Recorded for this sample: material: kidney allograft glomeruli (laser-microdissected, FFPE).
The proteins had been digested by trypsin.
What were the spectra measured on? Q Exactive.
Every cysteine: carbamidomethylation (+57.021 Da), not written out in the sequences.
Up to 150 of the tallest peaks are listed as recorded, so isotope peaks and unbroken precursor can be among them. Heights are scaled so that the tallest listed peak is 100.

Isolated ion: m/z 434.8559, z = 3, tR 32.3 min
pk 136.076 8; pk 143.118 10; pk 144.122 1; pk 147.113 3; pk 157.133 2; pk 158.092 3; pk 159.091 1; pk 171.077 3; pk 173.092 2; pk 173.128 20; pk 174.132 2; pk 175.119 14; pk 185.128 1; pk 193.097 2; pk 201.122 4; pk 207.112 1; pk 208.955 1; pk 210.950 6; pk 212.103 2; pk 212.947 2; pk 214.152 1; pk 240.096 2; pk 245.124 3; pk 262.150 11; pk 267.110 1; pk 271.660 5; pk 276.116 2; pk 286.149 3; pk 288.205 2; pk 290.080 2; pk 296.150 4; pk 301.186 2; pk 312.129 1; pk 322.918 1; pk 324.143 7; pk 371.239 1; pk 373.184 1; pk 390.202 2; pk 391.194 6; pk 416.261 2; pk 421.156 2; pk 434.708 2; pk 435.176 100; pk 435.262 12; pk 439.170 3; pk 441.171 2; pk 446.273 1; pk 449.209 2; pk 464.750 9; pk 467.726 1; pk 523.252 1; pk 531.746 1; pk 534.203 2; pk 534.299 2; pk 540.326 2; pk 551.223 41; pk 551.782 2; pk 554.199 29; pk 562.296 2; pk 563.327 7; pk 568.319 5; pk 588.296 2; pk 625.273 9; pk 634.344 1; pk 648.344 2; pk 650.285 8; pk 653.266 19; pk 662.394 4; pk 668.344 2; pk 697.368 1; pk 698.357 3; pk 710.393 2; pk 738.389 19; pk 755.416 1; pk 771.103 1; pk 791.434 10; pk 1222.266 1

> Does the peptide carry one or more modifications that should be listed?
Modifications to report: none.

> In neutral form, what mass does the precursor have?
The expression (m/z − 1.00728) × 3 evaluates to 1301.546 Da.

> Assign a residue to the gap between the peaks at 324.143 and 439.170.
Between the peaks lies a gap of 115.027, matching aspartate (D), for which the residue mass is 115.027.

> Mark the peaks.
  158.092 y1-17
  159.091 Imm-W
  175.119 y1
  245.124 y2-17
  262.150 y2
  267.110 y4-18^2+
  276.116 y4^2+
  290.080 internal CE
  296.150 a2
  324.143 b2
  373.184 y3-18
  391.194 y3
  421.156 b3-18
  439.170 b3
  534.203 y4-17
  551.223 y4
  554.199 b4
  625.273 a5
  650.285 y5
  653.266 b5

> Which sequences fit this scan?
{"HWDDVVCESR": "99%"}

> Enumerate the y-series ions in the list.
y1, y2, y3, y4 and y5.

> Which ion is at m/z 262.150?
Peak at m/z 262.150, assigned y2: the last 2 residues (SR), charge 1+.

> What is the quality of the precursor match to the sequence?
Using the theoretical m/z of 434.8559, one obtains an error of 0.0 ppm.

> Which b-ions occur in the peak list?
b2, b3, b4 and b5.